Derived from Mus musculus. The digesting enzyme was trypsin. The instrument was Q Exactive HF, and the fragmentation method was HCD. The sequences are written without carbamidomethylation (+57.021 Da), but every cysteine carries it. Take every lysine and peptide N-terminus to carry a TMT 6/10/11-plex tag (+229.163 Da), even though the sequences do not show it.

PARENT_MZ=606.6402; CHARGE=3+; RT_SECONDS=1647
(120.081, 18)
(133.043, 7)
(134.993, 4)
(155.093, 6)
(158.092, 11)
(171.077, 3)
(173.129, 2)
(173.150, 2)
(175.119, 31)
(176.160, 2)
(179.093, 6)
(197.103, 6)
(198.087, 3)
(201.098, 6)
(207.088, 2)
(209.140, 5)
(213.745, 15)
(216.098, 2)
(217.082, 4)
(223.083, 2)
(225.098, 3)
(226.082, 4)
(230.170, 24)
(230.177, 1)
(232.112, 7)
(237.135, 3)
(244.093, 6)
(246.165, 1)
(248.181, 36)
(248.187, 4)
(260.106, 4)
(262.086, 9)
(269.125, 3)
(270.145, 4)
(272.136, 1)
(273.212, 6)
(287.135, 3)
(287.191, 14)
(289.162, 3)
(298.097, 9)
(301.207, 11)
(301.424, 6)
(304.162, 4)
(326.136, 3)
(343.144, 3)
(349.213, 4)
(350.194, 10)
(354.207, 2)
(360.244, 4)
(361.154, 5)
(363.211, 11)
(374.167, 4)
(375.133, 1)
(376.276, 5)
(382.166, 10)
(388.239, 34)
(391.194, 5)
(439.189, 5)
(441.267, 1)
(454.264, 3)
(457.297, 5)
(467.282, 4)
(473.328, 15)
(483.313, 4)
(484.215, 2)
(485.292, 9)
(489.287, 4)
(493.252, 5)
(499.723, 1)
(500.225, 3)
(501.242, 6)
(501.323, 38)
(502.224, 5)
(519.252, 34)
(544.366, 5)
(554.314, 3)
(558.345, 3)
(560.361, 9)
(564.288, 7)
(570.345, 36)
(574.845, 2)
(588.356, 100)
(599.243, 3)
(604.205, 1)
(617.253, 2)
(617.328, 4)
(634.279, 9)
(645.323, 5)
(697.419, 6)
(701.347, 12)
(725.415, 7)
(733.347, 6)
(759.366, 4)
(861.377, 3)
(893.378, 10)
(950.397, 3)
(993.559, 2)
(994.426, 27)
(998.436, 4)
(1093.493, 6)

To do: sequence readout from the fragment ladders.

Charge 3+ and m/z 606.6402 put the neutral mass of the precursor at 1816.899 Da.

y ions read from the C-terminal end; the starting point is water plus a proton (19.018):
y1 175.119: +156.101 = R
y2 304.162: +129.043 = E
y3 391.194: +87.032 = S
y4 519.252: +128.058 = Q
y5 634.279: +115.027 = D
y6 733.347: +99.068 = V
y7 893.378: +160.031 = C(+57.02)
y8 994.426: +101.048 = T
y9 1093.493: +99.067 = V
Delta (MH+ - last y): 724.41 = an unread stretch

b series, read from the N-terminus, beginning at a proton (1.007):
b1 301.207: +300.200 = A with the terminal +229.16
b2 388.239: +87.032 = S
b3 501.323: +113.084 = L/I
b4 588.356: +87.033 = S
b5 725.415: +137.059 = H

The match is ASISHVTCVDQSER (calculated mass 1816.894 Da). Telling L from I takes more than these masses.

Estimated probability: 0.99
Fragment annotation: 133.043 is immonium C(cam) | 158.092 is y1-NH3+ | 175.119 is y1+ | 197.103 is SH-CO internal | 198.087 is QS-H2O internal | 207.088 is SH-H2O internal | 209.140 is HV-CO internal | 216.098 is QS internal | 217.082 is SE internal | 225.098 is SH internal | 230.170 is tag ion | 232.112 is CV-CO internal | 237.135 is HV internal | 244.093 is DQ internal | 260.106 is CV internal | 262.086 is TC internal | 273.212 is a1+ | 287.135 is y2-NH3+ | 301.207 is b1+ | 304.162 is y2+ | 343.144 is VTC-H2O internal | 354.207 is b5-H2O++ | 360.244 is a2+ | 361.154 is VTC internal | 363.211 is b5++ | 374.167 is y3-NH3+ | 375.133 is CVD internal | 388.239 is b2+ | 391.194 is y3+ | 454.264 is b7-H2O++ | 473.328 is a3+ | 483.313 is b3-H2O+ | 501.242 is y4-H2O+ | 501.323 is b3+ | 502.224 is y4-NH3+ | 519.252 is y4+ | 560.361 is a4+ | 570.345 is b4-H2O+ | 588.356 is b4+ | 617.253 is y5-NH3+ | 634.279 is y5+ | 697.419 is a5+ | 725.415 is b5+ | 733.347 is y6+ | 893.378 is y7+ | 994.426 is y8+ | 1093.493 is y9+